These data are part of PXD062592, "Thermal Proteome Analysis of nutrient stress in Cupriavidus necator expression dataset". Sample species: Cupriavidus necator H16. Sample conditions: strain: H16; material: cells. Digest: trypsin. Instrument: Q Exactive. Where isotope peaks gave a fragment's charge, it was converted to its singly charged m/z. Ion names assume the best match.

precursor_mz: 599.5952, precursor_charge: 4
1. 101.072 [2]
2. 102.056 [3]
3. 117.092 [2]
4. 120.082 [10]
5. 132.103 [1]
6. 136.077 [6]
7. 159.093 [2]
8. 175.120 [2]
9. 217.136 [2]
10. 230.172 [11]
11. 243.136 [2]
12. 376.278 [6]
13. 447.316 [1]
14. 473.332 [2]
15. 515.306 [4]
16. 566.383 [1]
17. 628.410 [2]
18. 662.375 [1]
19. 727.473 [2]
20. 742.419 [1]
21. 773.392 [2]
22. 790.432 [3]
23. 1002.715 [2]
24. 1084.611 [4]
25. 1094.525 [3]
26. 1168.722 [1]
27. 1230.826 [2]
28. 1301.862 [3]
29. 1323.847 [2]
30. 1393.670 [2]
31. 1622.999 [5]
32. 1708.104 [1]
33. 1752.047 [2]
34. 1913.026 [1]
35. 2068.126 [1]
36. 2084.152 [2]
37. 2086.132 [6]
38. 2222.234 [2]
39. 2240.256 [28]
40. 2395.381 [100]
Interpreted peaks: y1 376.278, y5 1002.715, y6^2 566.383, y7 1230.826, y8 1301.862, y11 1622.999, y12 1752.047, b3 515.306, b5 773.392, b8 1094.525, b11 1393.670, parent 2395.381, immonium E 102.056, tag ion 230.172
Likeliest peptide: (tmt)-VGEEELADAVEGVLK(tmt)K(tmt) plus a sodium ion in place of a proton (+21.982 Da), site not determined
Probability: 0.40